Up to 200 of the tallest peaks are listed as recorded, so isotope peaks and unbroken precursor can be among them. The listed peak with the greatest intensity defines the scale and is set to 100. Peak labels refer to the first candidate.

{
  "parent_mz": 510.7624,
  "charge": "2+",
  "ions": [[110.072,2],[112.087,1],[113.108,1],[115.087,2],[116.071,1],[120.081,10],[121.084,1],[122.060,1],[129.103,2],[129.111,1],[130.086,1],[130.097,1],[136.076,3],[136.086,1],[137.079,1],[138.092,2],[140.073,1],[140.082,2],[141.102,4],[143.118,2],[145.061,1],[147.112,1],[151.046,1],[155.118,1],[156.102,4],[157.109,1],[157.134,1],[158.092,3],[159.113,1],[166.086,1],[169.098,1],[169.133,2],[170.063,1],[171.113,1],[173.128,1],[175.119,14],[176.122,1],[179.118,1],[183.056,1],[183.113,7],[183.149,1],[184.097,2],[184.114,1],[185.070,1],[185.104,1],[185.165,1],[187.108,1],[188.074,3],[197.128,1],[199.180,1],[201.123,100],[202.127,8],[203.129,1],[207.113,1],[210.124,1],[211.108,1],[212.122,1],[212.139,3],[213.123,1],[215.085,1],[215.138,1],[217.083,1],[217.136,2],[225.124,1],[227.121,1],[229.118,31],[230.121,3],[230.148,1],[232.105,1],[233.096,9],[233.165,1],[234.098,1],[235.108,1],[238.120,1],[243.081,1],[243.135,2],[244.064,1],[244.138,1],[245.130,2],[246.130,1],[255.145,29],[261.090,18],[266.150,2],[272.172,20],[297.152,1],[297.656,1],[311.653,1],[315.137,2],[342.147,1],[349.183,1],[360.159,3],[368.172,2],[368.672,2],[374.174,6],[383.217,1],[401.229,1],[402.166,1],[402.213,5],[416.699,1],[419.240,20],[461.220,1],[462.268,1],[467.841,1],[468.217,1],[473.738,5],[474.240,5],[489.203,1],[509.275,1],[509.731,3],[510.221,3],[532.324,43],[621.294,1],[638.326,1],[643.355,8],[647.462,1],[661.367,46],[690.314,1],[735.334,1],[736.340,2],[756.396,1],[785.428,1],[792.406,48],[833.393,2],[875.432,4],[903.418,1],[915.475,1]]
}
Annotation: y1 at 175.119, y2 at 272.172, y3 at 419.240, y4 at 532.324, y5 at 661.367, y6 at 792.406, b2 at 229.118, b3 at 360.159, b4 at 489.203, y1-H2O at 157.109, y1-NH3 at 158.092, y2-NH3 at 255.145, y3-H2O at 401.229, y3-NH3 at 402.213, y5-H2O at 643.355, b2-H2O at 211.108, b3-H2O at 342.147, a2 at 201.123, int EL-CO at 215.138, int LM-CO at 217.136, int EL-H2O at 225.124, int ME-CO at 233.096, int ME-H2O at 243.081, int EL at 243.135, int LM at 245.130, int ME at 261.090, int LME at 374.174, Imm-R-NH3 at 112.087, Imm-F at 120.081, Imm-F 13C at 121.084, y1 13C at 176.122, a2 13C at 202.127, a2 13C2 at 203.129, b2 13C at 230.121, int ME-CO 13C at 234.098, int EL 13C at 244.138, int LM 13C at 246.130
Candidate peptides: {"DLMELFPR": 0.99}
Modified residues: none
Calculated mass: 1019.5110 Da
Mass error: -0.7 ppm
Explained intensity: 80%
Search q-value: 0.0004
Order not fixed by the main ion series: D1-L2

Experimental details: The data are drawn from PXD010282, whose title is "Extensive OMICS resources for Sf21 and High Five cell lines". Species listed for the study: Spodoptera frugiperda and Trichoplusia ni. Sample conditions: strain: Sf21; material: cells; extract: tryptic peptides, high pH reversed-phase prefractionated; method: MaxQuant Andromeda peak list, HCD FTMS. Protein digestion was performed with trypsin. Fragment m/z values are singly charged equivalents where a charge could be assigned, and as recorded otherwise.